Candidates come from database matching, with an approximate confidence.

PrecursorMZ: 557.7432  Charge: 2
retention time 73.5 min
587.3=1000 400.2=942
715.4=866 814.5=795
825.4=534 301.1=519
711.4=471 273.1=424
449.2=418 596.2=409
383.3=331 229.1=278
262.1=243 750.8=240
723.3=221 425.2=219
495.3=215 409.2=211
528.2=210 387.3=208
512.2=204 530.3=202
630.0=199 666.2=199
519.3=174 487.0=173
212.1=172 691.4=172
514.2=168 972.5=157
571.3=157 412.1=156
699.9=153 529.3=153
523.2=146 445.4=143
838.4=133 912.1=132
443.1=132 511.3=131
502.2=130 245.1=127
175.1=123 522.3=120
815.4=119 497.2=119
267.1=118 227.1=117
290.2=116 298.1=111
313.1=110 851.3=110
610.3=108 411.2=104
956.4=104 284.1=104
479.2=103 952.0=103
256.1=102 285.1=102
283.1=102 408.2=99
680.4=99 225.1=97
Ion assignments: 825.4 y(6) | 711.4 y(5) | 449.2 y(3) | 596.2 y(4) | 262.1 a(3) | 519.3 b(5) | 972.5 y(7) | 502.2 b(5)-NH3 | 175.1 y(1) | 522.3 y(8)^2 | 290.2 b(3)
Suggested sequence: AAFNDFC(+57.02)NR [99%]
Mods: carbamidomethylation on C7
Chemical formula: C47H67N15O15S
Monoisotopic mass: 1113.4662 Da
Precursor error: +5.1 ppm
Backbone bonds with an ion: 7 of 8
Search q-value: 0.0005
Observed mass: 1113.472 Da
Residues whose order the peaks leave open: C7-N8

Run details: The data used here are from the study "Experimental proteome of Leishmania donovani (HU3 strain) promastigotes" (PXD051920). Sample species: Leishmania donovani. Sample details: strain: HU3; material: promastigote cells; time: mid-logarithmic growth phase; medium: RPMI with 10% fetal bovine serum and hemin. The digesting enzyme was trypsin. Recorded on LTQ Orbitrap Velos. MS2 resolution: low (0.5 m/z tolerance).